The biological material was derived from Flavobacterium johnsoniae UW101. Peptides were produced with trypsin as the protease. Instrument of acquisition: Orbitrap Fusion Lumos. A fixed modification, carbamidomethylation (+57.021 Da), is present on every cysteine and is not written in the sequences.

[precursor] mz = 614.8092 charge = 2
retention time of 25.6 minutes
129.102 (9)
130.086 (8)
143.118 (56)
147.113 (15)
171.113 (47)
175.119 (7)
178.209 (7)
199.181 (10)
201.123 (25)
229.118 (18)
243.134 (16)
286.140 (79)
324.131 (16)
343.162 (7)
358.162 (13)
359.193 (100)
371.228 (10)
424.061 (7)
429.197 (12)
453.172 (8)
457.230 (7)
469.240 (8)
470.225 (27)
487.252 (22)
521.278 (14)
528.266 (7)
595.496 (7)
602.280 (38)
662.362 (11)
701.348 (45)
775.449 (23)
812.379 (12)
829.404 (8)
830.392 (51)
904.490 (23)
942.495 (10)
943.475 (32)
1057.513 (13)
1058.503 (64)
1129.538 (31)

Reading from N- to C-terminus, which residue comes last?
Lysine (K)

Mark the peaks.
147.113 y1 +K; 701.348 y6; 830.392 y7 +E; 943.475 y8 +L; 1058.503 y9 +D; 1129.538 y10 +A; 171.113 b2 +VA; 286.140 b3 +D; 528.266 b5 +LE; 129.102 y1-18; 130.086 y1-17; 469.240 y4-17; 812.379 y7-18; 143.118 a2; 201.123 DL-28 internal; 229.118 DL internal; 243.134 LE internal; 429.197 ADLE internal

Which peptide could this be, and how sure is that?
  VADLETNQPNK - 0.99